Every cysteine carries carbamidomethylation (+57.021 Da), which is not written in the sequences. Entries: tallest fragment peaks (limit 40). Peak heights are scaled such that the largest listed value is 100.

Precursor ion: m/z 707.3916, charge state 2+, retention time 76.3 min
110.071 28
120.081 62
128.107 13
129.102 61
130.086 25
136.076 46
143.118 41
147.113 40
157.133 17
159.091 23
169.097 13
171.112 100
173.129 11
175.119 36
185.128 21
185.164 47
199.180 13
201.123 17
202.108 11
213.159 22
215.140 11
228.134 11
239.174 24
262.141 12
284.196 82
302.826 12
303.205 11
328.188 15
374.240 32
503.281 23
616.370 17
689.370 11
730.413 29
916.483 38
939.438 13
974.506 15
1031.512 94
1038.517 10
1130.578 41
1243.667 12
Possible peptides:
* VALVDWNLEAGVK: 0.99
Formula: C65H104N16O19
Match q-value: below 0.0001
Source protein: 15-hydroxyprostaglandin dehydrogenase [NAD(+)] (Hpgd, Q8VCC1)
Species: Mus musculus
Neutral mass: 1412.769 Da
Peaks accounted for:
y1-H2O 129.10
y1-NH3 130.09
a2 143.12
y1 147.11
internal AL-CO 157.13
Imm-W 159.09
b2 171.11
internal AL 185.13
internal LV-CO 185.16
internal LV 213.16
internal NL 228.13
b3 284.20
y3 303.21
internal LVD 328.19
y4 374.24
y5 503.28
y6 616.37
y7 730.41
y8 916.48
y9 1031.51
y10 1130.58
y11 1243.67

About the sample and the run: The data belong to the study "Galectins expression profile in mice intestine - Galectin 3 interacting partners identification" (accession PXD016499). The sample analysed here came from Mus musculus. Sample details: strain: C57BL/6; material: jejunum enterocytes. The proteins had been digested by trypsin. Fragmentation was done with HCD.